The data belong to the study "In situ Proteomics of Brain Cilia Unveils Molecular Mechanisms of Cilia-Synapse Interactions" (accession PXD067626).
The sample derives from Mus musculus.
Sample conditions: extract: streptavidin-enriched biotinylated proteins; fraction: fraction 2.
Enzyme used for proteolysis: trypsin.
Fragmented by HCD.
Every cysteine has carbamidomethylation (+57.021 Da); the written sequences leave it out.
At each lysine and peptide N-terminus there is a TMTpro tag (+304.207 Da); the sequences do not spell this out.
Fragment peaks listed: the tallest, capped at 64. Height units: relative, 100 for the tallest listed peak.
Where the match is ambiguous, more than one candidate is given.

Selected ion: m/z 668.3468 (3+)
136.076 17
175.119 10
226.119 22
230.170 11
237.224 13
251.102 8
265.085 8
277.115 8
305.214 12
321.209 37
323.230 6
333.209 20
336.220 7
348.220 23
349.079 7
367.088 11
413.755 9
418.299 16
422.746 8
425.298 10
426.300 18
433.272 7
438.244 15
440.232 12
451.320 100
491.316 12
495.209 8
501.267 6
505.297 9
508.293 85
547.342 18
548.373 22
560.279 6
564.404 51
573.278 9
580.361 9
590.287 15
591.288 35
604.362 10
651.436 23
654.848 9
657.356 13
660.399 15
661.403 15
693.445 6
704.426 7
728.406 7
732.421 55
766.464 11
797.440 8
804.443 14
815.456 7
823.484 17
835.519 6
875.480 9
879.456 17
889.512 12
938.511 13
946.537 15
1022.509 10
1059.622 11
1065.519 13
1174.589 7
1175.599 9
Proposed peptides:
#1 LEGQM(ox)GEDGN(deam)SIK [near certain, 99%]
Mods: oxidation on M5 and deamidation on N10
Formula: C71[13C]14H141N17[15N]4O31S
Theoretical neutral mass: 2002.0174 Da
Cleavages seen: 11 of 12
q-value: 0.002
Order not shown by the fragments: G6-E7
Explained peaks: 451.320: y(1) | 732.421: b(4) | 564.404: y(2) | 651.436: y(3) | 547.342: b(2) | 823.484: y(5) | 879.456: b(5) | 418.299: b(1) | 938.511: y(6) | 1065.519: b(7) | 305.214: intact tag | 766.464: y(4) | 604.362: b(3) | 815.456: b(5)-CH4SO | 704.426: a(4)